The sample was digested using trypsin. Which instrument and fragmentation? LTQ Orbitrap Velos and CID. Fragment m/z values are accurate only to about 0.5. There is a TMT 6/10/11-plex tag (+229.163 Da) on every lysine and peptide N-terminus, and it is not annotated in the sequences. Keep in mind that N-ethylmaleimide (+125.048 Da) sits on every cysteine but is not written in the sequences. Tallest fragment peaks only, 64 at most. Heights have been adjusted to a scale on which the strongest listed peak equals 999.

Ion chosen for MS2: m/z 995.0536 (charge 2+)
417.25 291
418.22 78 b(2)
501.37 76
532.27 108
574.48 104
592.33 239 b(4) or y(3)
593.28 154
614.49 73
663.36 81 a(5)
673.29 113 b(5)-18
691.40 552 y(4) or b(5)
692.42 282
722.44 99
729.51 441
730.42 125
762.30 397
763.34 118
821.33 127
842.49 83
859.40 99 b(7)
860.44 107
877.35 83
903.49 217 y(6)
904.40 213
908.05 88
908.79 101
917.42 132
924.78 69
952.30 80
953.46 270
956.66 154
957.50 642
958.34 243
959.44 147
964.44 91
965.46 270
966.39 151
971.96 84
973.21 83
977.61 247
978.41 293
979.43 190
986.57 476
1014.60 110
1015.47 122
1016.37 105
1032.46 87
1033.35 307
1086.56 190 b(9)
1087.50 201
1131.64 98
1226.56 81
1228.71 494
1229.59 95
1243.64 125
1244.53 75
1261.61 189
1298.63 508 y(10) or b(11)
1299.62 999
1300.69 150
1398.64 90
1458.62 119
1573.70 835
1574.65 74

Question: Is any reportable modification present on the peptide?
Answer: No, none to report.

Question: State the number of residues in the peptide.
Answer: Residue count: 15.

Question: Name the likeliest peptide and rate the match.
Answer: STSSVPAVQPDVESK
Certainty: 98%
Next best: none found

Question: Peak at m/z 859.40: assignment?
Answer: The peak at m/z 859.40 is the ion b(7), which here means the first 7 residues (STSSVPA), charge 1+.

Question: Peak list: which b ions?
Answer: b2, b7 and b9.

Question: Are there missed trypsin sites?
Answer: Zero.

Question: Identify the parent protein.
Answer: Large ribosomal subunit protein uL18m (Mrpl18, Q9CQL5), residues 25 to 39.